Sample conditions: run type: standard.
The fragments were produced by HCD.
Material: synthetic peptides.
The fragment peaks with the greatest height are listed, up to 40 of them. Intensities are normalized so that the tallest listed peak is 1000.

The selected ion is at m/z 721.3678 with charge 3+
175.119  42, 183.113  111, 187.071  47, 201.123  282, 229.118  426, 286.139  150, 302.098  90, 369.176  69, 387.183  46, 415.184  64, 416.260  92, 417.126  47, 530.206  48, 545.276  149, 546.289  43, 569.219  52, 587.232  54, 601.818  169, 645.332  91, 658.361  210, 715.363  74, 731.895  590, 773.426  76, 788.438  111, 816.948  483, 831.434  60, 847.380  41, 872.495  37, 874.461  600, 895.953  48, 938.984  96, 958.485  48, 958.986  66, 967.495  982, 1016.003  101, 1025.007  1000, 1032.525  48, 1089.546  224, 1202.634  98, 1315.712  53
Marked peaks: y1+ +R (175.119) | y3+ +IQ (416.260) | y5+ +ND (645.332) | y6+ +K (773.426) | y7+ +V (872.495) | y8+ +C(cam) (1032.525) | y9+ +G (1089.546) | y9++ (545.276) | y10+ +L (1202.634) | y10++ (601.818) | y11+ +L (1315.712) | y11++ (658.361) | y12++ +F (731.895) | y13++ +L (788.438) | y14++ +G (816.948) | y15++ +D (874.461) | y16++ +E (938.984) | y17++ +G (967.495) | y18++ +D (1025.007) | b2+ +ID (229.118) | b3+ +G (286.139) | b4+ +E (415.184) | b5+ +D (530.206) | b6+ +G (587.232) | b8+ +LF (847.380) | y17-H2O++ (958.485) | y17-NH3++ (958.986) | y18-H2O++ (1016.003) | b6-H2O+ (569.219) | a2+ (201.123) | prec-H2O+++ (715.363) | int GE (187.071) | int DGE (302.098) | int DGED (417.126)
Peptide matches:
1) IDGEDGLFLLGC(cam)VKNDIQR (confidence 99%)
Modified residues: carbamidomethylation on C12
Molecular formula: C93H152N26O31S
Calculated mass: 2161.0838 Da
Share of listed intensity explained: 95%
Measured neutral mass: 2161.082 Da
Order not shown by the fragments: N15-D16, I17-Q18